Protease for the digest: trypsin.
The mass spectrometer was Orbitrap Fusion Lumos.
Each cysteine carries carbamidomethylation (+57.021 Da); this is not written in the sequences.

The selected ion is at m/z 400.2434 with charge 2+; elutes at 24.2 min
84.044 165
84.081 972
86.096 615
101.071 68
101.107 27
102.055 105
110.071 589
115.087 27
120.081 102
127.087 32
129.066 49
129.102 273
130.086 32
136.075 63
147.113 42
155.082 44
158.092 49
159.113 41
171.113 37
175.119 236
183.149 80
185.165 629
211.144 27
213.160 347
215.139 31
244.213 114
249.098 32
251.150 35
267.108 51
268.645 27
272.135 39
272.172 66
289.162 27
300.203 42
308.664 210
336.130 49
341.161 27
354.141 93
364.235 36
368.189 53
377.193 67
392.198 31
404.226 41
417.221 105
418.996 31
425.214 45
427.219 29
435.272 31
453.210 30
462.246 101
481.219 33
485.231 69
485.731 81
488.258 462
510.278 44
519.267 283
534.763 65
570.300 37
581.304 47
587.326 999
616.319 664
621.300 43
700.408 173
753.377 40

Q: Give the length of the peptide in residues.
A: Peptide length = 7 residues.

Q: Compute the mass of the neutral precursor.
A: The expression (m/z − 1.00728) × 2 evaluates to 798.472 Da.

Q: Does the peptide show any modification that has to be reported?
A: Modifications to report: none.

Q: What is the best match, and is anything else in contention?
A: {"VLVAQNR": 0.99}

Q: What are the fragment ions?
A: y1 = 175.119, y2 = 289.162, y3 = 417.221, y4 = 488.258, y5 = 587.326, y6 = 700.408, b2 = 213.160, y1-NH3 = 158.092, y2-NH3 = 272.135, y5-NH3 = 570.300, a2 = 185.165, int. VA = 171.113, Imm-Q-NH3 = 84.044, Imm-L/I = 86.096, Imm-Q = 101.071
Probably co-isolated: KVSEHPGWTR, charge 3, m/z 399.54; its peaks: y3 = 462.246, y4 = 519.267, b5 = 581.304, y5 = 616.319, y6 = 753.377